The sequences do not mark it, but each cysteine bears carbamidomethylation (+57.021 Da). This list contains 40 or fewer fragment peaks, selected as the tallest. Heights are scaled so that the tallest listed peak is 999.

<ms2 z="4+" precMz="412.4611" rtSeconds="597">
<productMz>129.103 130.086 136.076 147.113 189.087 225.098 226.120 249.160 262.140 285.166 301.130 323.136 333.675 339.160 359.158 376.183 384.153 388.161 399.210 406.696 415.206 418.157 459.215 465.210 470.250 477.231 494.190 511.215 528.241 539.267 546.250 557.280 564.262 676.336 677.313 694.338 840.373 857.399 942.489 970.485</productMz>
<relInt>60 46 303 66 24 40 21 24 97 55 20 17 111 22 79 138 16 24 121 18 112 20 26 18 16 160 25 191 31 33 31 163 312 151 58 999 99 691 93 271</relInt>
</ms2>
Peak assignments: y1 = 147.113; y2 = 262.140; y3 = 376.183; y4 = 477.231; y5 = 564.262; b2 = 285.166; b3 = 399.210; b4 = 470.250; b5 = 557.280; b6 = 694.338; b7 = 857.399; b8 = 970.485; y1-H2O = 129.103; y1-NH3 = 130.086; y3-NH3 = 359.158; y4-H2O = 459.215; y5-H2O = 546.250; b5-H2O = 539.267; b6-NH3 = 677.313; b6-NH3(2+) = 339.160; b7-NH3 = 840.373; a8 = 942.489; internal ST = 189.087; internal SH = 225.098; internal HY = 301.130; internal SHY = 388.161; internal STND = 418.157; immonium Y = 136.076
Suggested sequence: RQNASHYLLSTNDK
Estimated confidence: secure, 99%
Competing matches: none found
Molecular formula: C69H111N23O24; Mass error: -1.2 ppm; Cleavages seen: 12 of 13; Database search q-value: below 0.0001; Protein match: Protein phosphatase PP2A regulatory subunit B (SMACR_04241, A0A8S8ZUE0); Residues: 100-113; Precursor neutral mass: 1645.815 Da; Order not fixed by the main ion series: R1-Q2

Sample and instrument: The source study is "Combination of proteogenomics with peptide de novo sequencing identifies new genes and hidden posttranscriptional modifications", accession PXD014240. Source species: Sordaria macrospora. Recorded for this sample: strain: R19027 (wild type); genotype: wild type; genome: PRJNA391581; material: mycelium; time: 7 days; medium: BMM liquid medium; method: trypsin digestion, pH 8. The digest was prepared with trypsin.